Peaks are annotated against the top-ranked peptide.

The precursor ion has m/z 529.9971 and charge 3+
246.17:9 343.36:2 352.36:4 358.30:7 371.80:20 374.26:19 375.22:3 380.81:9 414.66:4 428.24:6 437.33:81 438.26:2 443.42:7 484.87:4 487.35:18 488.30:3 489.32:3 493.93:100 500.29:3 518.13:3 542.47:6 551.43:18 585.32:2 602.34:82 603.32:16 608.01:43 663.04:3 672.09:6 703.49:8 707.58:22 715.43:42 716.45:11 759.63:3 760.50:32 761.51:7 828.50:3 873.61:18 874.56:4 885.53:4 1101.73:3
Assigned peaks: 493.93 [y9++ or b7++]; 602.34 [y5]; 437.33 [b6++]; 608.01 [b9++]; 715.43 [y6]; 760.50 [b5]; 707.58 [b11++]; 374.26 [y3]; 487.35 [y4]; 551.43 [b8++]; 873.61 [b6]; 603.32 [y5 M+1]; 716.45 [y6 M+1]; 246.17 [y2]; 380.81 [b5++]; 703.49 [b4]; 443.42 [y8++]; 358.30 [y6++]; 761.51 [b5 M+1]; 672.09 [b10++]; 874.56 [b6 M+1]; 885.53 [y8]; 414.66 [y7++]; 828.50 [y7]; 489.32 [b2]; 488.30 [y4 M+1]; 1101.73 [b8]; 375.22 [y3 M+1]; 663.04 [b10-H2O++]; 585.32 [y5-NH3]
Best candidate: (tmtpro)-ALLTGLLDLQAR, probability 0.99
Elemental formula: C65[13C]7H127N17[15N]2O20 | Calculated mass: 1586.9680 Da | Intensity explained: 92% | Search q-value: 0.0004 | From protein: 4-aminobutyrate aminotransferase, mitochondrial (ABAT, P80404) | Position in protein: 414-425 | Neutral mass: 1586.969 Da

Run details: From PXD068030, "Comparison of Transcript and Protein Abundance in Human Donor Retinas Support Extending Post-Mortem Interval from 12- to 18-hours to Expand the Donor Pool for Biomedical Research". Organism(s): Homo sapiens. Experimental condition: material: retina (macular punch inferior to fovea); mixed in multiplex: post-mortem interval 12 h and 18 h, 7 donors; fraction: high pH fraction 34% acetonitrile. The sample was digested using trypsin. The fragmentation method was CID, and the measurements were made on Orbitrap Eclipse. Low-resolution MS/MS; allow 0.5 m/z on fragment masses.